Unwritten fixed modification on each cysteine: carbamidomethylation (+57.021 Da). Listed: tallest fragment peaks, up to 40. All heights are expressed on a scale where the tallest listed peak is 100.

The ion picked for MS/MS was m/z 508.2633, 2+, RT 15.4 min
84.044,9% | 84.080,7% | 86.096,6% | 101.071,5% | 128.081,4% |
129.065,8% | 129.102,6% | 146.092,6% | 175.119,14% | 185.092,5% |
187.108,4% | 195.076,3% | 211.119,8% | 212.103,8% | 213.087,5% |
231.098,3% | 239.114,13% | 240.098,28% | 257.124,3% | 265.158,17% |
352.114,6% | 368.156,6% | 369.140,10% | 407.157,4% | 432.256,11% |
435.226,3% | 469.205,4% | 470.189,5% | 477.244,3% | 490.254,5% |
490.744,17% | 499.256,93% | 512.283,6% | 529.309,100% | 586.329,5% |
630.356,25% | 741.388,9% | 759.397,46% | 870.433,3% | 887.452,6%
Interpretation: QQETPGSLR (0.99)
Calculated monoisotopic mass: 1014.5094 Da
Precursor mass error: +2.6 ppm
Explained intensity: 81%
Bonds covered: 6 of 8
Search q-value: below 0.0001
Taxon: Toxoplasma gondii
Precursor neutral mass: 1014.512 Da
Fragment matches:
84.04 → E-18 immonium
86.10 → L/I immonium
101.07 → a(1)
175.12 → y(1)
213.09 → internal-ET-18
231.10 → internal-ET
239.11 → b(2)-18
240.10 → b(2)-17
257.12 → b(2)
265.16 → y(5)^2
368.16 → b(3)-18
369.14 → b(3)-17
432.26 → y(4)
435.23 → y(8)-18^2
469.21 → b(4)-18
470.19 → b(4)-17
499.26 → precursor-18^2
512.28 → y(5)-17
529.31 → y(5)
630.36 → y(6)
741.39 → y(7)-18
759.40 → y(7)
870.43 → y(8)-17
887.45 → y(8)

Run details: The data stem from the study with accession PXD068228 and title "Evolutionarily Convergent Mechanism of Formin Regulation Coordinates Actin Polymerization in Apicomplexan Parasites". The sample derives from Toxoplasma gondii ME49. Recorded for this sample: strain: ME49; extract: in-gel tryptic digest. For digestion, trypsin was used. For these measurements the instrument was Orbitrap Eclipse.